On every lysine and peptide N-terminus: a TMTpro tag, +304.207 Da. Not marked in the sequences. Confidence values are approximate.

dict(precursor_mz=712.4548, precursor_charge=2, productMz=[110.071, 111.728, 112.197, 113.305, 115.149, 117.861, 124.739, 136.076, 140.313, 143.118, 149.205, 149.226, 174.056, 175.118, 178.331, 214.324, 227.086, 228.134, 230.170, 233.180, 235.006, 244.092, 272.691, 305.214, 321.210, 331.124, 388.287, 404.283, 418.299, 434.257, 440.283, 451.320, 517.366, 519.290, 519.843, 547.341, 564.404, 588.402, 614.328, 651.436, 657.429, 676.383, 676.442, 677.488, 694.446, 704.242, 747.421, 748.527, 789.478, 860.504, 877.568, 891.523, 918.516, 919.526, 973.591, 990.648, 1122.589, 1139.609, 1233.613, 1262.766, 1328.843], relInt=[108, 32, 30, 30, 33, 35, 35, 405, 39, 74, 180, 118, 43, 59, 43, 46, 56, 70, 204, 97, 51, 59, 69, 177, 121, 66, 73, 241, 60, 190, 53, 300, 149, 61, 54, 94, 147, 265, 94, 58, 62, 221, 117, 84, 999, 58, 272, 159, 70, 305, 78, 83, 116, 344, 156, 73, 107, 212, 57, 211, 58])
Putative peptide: ELEALLK
P(correct): 95%
Alternatives: none
Mods: only the fixed ones
Formula: C53[13C]14H116N10[15N]4O18
Monoisotopic mass: 1422.8943 Da
Precursor error: +0.5 ppm
Precursor neutral mass: 1422.895 Da
Order not shown by the fragments: none
Peaks accounted for:
451.320 → y(1)
564.404 → y(2)
677.488 → y(3)
748.527 → y(4)
877.568 → y(5)
990.648 → y(6)
434.257 → b(1)
547.341 → b(2)
676.383 → b(3)
747.421 → b(4)
860.504 → b(5)
973.591 → b(6)
305.214 → tag ion

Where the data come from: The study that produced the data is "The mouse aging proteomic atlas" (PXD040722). Sampled organism(s): Mus musculus. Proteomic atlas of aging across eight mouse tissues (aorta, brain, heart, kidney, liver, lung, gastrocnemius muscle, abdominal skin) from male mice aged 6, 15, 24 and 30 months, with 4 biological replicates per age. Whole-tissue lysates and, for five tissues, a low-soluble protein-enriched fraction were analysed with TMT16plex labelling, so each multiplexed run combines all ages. Sample conditions: strain: C57BL/6J; genotype: wild type; mixed in run: ages 6, 15, 24 and 30 months. Protein cleavage by trypsin. Mass spectrometer used: Orbitrap Fusion Lumos.